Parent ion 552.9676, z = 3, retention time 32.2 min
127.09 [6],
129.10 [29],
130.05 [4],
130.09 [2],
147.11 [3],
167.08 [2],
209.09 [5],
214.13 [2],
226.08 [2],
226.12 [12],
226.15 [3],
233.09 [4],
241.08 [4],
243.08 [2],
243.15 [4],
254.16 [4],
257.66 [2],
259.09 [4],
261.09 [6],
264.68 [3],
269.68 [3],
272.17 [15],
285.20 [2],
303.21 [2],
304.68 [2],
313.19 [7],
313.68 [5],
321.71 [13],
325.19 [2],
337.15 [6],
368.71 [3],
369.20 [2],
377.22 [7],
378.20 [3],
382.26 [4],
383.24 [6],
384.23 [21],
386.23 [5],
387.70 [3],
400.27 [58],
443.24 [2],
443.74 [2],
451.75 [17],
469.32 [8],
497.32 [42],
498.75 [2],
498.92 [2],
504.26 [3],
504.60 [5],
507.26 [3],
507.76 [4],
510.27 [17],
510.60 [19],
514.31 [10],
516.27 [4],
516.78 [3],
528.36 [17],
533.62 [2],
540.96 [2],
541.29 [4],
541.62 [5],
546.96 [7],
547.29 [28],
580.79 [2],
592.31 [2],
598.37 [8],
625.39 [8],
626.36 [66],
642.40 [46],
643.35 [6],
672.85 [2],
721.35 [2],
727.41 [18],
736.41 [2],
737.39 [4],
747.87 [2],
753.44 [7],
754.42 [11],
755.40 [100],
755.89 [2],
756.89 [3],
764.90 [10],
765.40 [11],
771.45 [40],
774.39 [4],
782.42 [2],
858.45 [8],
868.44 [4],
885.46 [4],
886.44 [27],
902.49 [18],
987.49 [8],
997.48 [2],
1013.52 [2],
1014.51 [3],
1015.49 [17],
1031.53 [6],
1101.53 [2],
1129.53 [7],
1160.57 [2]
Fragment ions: 129.10 y1-H2O, 130.09 y1-NH3, 147.11 y1, 214.13 b1, 226.15 int. KP, 233.09 int. EM-CO, 241.08 int. EE-H2O, 243.08 int. EM-H2O, 243.15 int. NK, 254.16 int. PR, 259.09 int. EE, 261.09 int. EM, 264.68 y4^2, 285.20 a2, 303.21 y2, 304.68 b5-H2O^2, 313.19 b2, 313.68 b5^2, 321.71 y5^2, 369.20 b6-H2O^2, 377.22 y6-H2O^2, 378.20 b6^2, 382.26 y3-H2O, 383.24 y3-NH3, 384.23 b3, 386.23 y6^2, 400.27 y3, 443.24 y7-NH3^2, 451.75 y7^2, 469.32 a4, 497.32 b4, 507.26 y8-H2O^2, 507.76 y8-H2O^2+i, 516.27 y8^2, 528.36 y4, 546.96 prec-H2O^3, 547.29 prec-NH3^3, 580.79 y9^2, 598.37 a5, 626.36 b5, 642.40 y5, 672.85 y11^2, 727.41 a6, 737.39 b6-H2O, 753.44 y6-H2O, 754.42 y6-NH3, 755.40 b6, 755.89 b12^2, 771.45 y6, 858.45 a7, 868.44 b7-H2O, 885.46 y7-NH3, 886.44 b7, 902.49 y7, 987.49 a8, 997.48 b8-H2O, 1013.52 y8-H2O, 1015.49 b8, 1031.53 y8, 1101.53 a9, 1129.53 b9, 1160.57 y9
Call: [+57.0215]-RVALEEMENKPRK
Match probability: 0.75
Runners-up: none
Measured neutral mass: 1655.881 Da

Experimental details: Peptides were produced with trypsin as the protease. Spectra were acquired by HCD fragmentation; the instrument was Orbitrap Exploris 480.